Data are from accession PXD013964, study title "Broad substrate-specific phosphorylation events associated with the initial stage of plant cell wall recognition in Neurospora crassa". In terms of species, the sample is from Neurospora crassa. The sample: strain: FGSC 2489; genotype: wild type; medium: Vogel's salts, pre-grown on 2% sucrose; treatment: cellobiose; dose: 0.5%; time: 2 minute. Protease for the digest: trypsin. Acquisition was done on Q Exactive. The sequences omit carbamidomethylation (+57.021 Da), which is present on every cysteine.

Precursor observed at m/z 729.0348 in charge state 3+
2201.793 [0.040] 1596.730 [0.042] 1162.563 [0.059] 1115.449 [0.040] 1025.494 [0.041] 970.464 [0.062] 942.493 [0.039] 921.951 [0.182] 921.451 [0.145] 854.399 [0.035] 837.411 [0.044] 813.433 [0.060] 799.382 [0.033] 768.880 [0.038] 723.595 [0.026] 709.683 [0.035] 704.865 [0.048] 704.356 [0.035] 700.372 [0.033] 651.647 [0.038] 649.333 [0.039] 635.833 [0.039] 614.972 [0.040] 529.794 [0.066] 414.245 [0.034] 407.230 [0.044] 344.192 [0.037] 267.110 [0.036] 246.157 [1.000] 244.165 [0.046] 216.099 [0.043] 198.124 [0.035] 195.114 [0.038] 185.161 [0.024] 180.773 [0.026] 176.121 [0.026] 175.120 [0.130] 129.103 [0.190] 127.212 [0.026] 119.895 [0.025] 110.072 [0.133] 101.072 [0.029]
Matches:
#1 KSQPAHEHPDVLTRPMDAR	0.90
Modifications: none
Formula: C92H149N31O29S
Precursor mass error: -1.5 ppm
Intensity explained: 68%
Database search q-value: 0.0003
Protein: RNA binding protein (NCU06684, V5ILH6)
Species: Neurospora crassa
Labelled peaks: {"175.12": "y1+", "246.16": "y2+", "529.79": "y9++", "635.83": "y11++", "704.36": "y12++", "768.88": "y13++", "837.41": "y14++", "921.45": "y16++", "344.19": "b3+", "649.33": "b6+", "970.46": "b17++", "942.49": "y8-NH3+", "198.12": "b2-H2O+", "216.10": "internal-SQ", "267.11": "internal-HE", "101.07": "immonium Q", "110.07": "immonium H", "176.12": "y1+ iso1", "921.95": "y16++ iso1"}